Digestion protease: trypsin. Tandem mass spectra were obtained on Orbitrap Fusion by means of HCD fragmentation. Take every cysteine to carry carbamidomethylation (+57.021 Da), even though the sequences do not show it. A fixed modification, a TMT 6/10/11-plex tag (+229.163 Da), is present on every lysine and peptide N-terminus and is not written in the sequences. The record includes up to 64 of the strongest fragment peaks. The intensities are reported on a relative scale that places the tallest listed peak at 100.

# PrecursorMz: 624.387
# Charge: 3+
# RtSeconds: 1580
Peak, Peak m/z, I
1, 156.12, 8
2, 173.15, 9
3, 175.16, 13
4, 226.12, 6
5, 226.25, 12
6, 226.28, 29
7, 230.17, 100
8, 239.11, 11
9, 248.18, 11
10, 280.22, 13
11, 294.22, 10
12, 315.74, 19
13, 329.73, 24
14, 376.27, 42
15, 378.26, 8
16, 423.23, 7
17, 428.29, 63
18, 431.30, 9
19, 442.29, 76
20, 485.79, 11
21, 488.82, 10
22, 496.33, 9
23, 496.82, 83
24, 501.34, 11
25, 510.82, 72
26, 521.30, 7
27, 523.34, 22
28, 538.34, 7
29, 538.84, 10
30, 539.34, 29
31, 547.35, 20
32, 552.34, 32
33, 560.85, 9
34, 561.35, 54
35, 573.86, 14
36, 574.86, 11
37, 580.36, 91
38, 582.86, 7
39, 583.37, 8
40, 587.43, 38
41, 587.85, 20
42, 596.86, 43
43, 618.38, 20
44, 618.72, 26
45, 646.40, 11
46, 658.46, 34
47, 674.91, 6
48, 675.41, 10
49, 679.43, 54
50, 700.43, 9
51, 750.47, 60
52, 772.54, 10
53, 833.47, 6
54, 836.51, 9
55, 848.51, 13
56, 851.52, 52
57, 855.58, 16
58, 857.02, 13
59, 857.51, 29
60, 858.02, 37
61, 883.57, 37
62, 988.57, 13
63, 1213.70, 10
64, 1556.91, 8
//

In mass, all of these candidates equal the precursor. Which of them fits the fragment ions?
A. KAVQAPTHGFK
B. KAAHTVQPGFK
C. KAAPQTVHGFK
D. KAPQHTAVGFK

D - KAPQHTAVGFK.

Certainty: 99%
Labelled peaks: y_1 (376.27) | y_2 (523.34) | y_3 (580.36) | y_4 (679.43) | y_5 (750.47) | y_6 (851.52) | y_7 (988.57) | y_9 (1213.70) | b_1 (587.43) | b_1^2 (294.22) | b_2 (658.46) | b_2^2 (329.73) | b_3^2 (378.26) | b_4 (883.57) | b_4^2 (442.29) | b_5^2 (510.82) | b_6^2 (561.35) | b_7^2 (596.86) | b_8^2 (646.40) | b_9^2 (674.91) | y_7-H2O^2 (485.79) | b_6-H2O^2 (552.34) | b_7-H2O^2 (587.85) | a_4 (855.58) | parent-H2O^3 (618.38) | parent-NH3^3 (618.72) | internal PQ (226.12) | internal HT (239.11) | cleaved tag (230.17) | b_9^2+i (675.41)